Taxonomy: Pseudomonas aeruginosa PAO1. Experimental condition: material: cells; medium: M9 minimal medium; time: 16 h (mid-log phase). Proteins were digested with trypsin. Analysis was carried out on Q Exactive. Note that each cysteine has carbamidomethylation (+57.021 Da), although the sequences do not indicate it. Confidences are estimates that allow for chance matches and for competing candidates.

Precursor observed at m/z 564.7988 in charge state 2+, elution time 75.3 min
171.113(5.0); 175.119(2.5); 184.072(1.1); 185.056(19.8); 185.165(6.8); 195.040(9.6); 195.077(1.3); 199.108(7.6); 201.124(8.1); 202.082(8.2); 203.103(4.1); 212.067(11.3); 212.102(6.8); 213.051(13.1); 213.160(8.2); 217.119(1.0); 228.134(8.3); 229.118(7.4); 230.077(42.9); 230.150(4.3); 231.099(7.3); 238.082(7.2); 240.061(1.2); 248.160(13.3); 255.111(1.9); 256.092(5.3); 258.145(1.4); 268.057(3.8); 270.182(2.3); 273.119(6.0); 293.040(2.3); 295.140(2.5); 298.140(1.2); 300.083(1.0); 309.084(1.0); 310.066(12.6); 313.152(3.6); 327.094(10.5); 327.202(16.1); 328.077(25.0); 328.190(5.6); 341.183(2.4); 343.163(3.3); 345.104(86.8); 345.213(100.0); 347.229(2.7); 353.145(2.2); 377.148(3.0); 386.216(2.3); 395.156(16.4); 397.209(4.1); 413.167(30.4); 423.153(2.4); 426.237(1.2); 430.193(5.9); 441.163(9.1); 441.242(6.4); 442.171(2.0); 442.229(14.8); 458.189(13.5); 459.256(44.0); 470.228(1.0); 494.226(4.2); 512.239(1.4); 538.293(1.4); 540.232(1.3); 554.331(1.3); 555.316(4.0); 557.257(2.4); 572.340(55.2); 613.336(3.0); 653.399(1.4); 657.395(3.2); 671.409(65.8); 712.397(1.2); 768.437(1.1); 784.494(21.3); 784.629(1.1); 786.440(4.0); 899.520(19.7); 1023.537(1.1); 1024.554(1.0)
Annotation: 171.113 is internal PT-CO, 185.165 is internal LV-CO, 199.108 is internal PT, 201.124 is internal DL-CO, 202.082 is a2, 212.067 is b2-H2O, 212.102 is internal NP, 213.051 is b2-NH3, 213.160 is internal LV, 228.134 is internal IN, 229.118 is internal DL, 230.077 is b2, 230.150 is y2-H2O, 248.160 is y2, 295.140 is internal NPT-H2O, 313.152 is internal NPT, 327.094 is b3-H2O, 327.202 is y3-H2O, 328.077 is b3-NH3, 328.190 is y3-NH3, 343.163 is internal NDL, 345.104 is b3, 345.213 is y3, 426.237 is internal INPT, 430.193 is a4, 441.163 is b4-NH3, 441.242 is y4-H2O, 442.229 is y4-NH3, 458.189 is b4, 459.256 is y4, 540.232 is b5-NH3, 554.331 is y5-H2O, 555.316 is y5-NH3, 557.257 is b5, 572.340 is y5, 653.399 is y6-H2O, 671.409 is y6, 784.494 is y7, 899.520 is y8
Putative peptide: DNDLVINPTK (99%)
Elemental formula: C48H81N13O18 | Monoisotopic mass: 1127.5823 Da | Error: +0.7 ppm | Cleavages seen: 7 of 9 | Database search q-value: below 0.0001 | From protein: Large ribosomal subunit assembly factor BipA (typA, Q9HU67) | Residues: 530-539 | Protein's organism: Pseudomonas aeruginosa | Measured neutral mass: 1127.583 Da | Order not fixed by the main ion series: D1-N2, T9-K10